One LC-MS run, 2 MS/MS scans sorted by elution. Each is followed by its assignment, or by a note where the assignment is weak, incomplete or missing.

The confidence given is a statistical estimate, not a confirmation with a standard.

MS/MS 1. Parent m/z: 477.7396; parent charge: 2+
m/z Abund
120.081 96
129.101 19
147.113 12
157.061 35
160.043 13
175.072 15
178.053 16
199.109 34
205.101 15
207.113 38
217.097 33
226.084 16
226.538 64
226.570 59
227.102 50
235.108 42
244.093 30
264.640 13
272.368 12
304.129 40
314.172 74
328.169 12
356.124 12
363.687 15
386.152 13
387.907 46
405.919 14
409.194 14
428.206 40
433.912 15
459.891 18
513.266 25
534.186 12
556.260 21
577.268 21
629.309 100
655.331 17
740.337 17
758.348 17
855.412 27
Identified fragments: no assignments
Proposed peptide: no reliable match

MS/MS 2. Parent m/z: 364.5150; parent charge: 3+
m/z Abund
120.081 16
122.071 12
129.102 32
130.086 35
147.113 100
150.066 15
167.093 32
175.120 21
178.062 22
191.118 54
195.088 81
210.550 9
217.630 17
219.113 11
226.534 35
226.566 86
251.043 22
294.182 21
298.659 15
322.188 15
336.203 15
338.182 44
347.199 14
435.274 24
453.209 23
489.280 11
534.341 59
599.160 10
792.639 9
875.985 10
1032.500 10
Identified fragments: no assignments
Proposed peptide: unassigned

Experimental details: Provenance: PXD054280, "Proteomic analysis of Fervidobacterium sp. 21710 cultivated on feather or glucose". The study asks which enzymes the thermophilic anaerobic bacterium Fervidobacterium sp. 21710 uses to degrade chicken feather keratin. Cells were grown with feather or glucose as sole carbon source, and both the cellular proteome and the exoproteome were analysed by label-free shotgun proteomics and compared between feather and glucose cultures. Proteins extracted by bead-beating, short SDS-PAGE migration, single band excised, cysteines alkylated, trypsin digestion; peptides analysed on Orbitrap Exploris 480 in data-dependent mode; spectral counting. Digestion: trypsin. MS instrument: Orbitrap Exploris 480.